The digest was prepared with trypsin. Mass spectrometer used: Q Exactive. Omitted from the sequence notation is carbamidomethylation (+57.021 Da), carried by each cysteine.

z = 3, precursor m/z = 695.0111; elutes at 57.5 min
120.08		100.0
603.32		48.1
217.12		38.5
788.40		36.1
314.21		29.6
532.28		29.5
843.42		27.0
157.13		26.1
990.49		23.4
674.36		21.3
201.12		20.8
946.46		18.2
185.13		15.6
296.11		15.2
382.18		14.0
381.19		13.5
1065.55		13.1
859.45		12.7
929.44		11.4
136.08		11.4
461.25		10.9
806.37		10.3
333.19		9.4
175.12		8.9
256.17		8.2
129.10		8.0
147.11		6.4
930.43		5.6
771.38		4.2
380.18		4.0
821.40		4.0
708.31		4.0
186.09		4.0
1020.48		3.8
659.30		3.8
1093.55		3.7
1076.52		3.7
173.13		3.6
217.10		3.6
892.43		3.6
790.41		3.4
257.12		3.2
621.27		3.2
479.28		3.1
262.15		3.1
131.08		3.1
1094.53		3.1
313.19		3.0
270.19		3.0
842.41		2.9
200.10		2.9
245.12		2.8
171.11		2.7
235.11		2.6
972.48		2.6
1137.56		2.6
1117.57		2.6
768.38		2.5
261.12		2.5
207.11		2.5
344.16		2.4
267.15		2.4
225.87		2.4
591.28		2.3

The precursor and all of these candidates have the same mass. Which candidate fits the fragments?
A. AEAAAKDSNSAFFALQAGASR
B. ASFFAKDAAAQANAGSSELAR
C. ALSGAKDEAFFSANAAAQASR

C. Count the b and y ions that match: 5 for A, 2 for B and 16 for C.

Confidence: very strong
What each peak is: [(120.08, "imm(F)"), (603.32, "y6"), (788.40, "y8"), (532.28, "y5"), (843.42, "b9"), (157.13, "a2"), (990.49, "b10"), (674.36, "y7"), (201.12, "internal-LS"), (946.46, "y10"), (185.13, "b2"), (859.45, "y9"), (929.44, "y10-NH3"), (461.25, "y4"), (333.19, "y3"), (175.12, "y1"), (771.38, "y8-NH3"), (186.09, "internal-AN"), (1093.55, "y11"), (1076.52, "y11-NH3"), (173.13, "internal-LS-CO"), (217.10, "internal-FS-H2O"), (257.12, "internal-ANA"), (262.15, "y2"), (842.41, "y16²⁺"), (200.10, "internal-AQ"), (245.12, "y2-NH3"), (235.11, "internal-FS"), (972.48, "b10-H2O"), (1137.56, "b11"), (207.11, "internal-FS-CO"), (344.16, "internal-SANA")]